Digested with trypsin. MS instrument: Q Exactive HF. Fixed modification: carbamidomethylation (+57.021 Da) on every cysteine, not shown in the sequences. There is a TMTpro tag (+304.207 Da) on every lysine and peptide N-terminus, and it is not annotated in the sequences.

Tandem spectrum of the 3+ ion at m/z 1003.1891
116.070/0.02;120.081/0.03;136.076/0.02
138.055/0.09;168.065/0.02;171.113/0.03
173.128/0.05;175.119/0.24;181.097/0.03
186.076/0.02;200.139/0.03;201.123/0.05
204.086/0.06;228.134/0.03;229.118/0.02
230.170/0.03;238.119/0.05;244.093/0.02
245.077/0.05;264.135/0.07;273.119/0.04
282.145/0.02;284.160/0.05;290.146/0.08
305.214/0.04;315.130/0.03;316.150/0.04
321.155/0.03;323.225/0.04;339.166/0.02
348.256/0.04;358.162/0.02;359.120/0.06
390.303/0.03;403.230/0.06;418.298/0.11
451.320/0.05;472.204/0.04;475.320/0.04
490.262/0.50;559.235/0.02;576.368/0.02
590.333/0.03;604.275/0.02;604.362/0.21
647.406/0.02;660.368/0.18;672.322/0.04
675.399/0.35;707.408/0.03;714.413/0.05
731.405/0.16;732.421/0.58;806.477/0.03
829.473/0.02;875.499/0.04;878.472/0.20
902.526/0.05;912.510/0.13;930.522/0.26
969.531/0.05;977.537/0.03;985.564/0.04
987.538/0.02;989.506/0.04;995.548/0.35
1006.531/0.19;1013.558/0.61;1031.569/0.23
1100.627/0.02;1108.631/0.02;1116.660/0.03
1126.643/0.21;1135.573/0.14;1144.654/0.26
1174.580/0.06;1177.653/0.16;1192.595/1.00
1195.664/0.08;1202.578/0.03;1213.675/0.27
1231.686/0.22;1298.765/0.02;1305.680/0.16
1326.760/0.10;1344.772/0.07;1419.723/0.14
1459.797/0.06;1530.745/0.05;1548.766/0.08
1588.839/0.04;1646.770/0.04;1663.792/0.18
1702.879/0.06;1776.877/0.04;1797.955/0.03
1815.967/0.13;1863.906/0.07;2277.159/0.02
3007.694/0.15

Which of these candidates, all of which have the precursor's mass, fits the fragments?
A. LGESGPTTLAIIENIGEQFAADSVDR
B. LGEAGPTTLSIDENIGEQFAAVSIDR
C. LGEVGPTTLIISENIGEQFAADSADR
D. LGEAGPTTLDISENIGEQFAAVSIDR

Option B, LGEAGPTTLSIDENIGEQFAAVSIDR.

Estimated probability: 99%
Assignments: {"Imm-F": 120.081, "internal IG": 171.113, "internal LS-CO": 173.128, "y1": 175.119, "internal NI-CO": 200.139, "internal LS": 201.123, "internal NI": 228.134, "internal ID": 229.118, "internal EN": 244.093, "internal DE": 245.077, "y2-NH3": 273.119, "y2": 290.146, "whole tag": 305.214, "internal GEQ": 315.130, "internal SID": 316.150, "internal IDE": 358.162, "internal DEN": 359.120, "a1": 390.303, "y3": 403.230, "b1": 418.298, "internal IDEN": 472.204, "b2": 475.320, "y4": 490.262, "a3": 576.368, "b3": 604.362, "a4": 647.406, "y6": 660.368, "b4": 675.399, "b5-H2O": 714.413, "y7": 731.405, "b5": 732.421, "b6": 829.473, "y8": 878.472, "a7": 902.526, "b7-H2O": 912.510, "b7": 930.522, "y9-NH3": 989.506, "y9": 1006.531, "b8-H2O": 1013.558, "b8": 1031.569, "a9": 1116.660, "b9-H2O": 1126.643, "y10": 1135.573, "b9": 1144.654, "y11-H2O": 1174.580, "y11": 1192.595, "b10-H2O": 1213.675, "b10": 1231.686, "y12": 1305.680, "b11-H2O": 1326.760, "b11": 1344.772, "y13": 1419.723, "b12": 1459.797, "y14-H2O": 1530.745, "y14": 1548.766, "b13": 1588.839, "y15-NH3": 1646.770, "y15": 1663.792, "b14": 1702.879, "y16": 1776.877, "b15-H2O": 1797.955, "b15": 1815.967, "y17": 1863.906, "b19": 2277.159}